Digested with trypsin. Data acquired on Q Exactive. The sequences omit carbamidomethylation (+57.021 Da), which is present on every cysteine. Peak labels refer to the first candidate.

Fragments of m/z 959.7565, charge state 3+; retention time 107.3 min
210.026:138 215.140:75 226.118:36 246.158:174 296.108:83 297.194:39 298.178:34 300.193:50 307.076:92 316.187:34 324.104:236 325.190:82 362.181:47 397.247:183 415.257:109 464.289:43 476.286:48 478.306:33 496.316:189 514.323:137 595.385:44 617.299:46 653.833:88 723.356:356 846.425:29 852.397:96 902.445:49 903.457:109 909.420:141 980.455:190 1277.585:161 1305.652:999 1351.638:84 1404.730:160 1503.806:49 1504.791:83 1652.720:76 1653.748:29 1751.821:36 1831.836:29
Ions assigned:
246.158,y2 +AR
723.356,y7
362.181,y7^2+
852.397,y8 +E
909.420,y9 +G
980.455,y10 +A
1351.638,y14
1652.720,y17 +DAD
1277.585,y25^2+
324.104,b2 +YC
296.108,a2
226.118,PAG internal
325.190,PAGV internal
Proposed sequence: YCPAGVYEWVDADGNSIAGEPGHADAR (probable)
Mass error: +0.6 ppm; Cleavages seen: 8 of 26; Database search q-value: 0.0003; Order taken from the database: Y1-C2, P3-V10, D11-D13, G14-I17, P21-D25, A26-R27
Probably mixed in: TITVVVPFSAGGPTDTVTR, charge 2, m/z 959.52; its peaks: b2 215.140, b3 316.187, b4 415.257, y4 476.286, b5 514.323, y9 903.457, y13 1305.652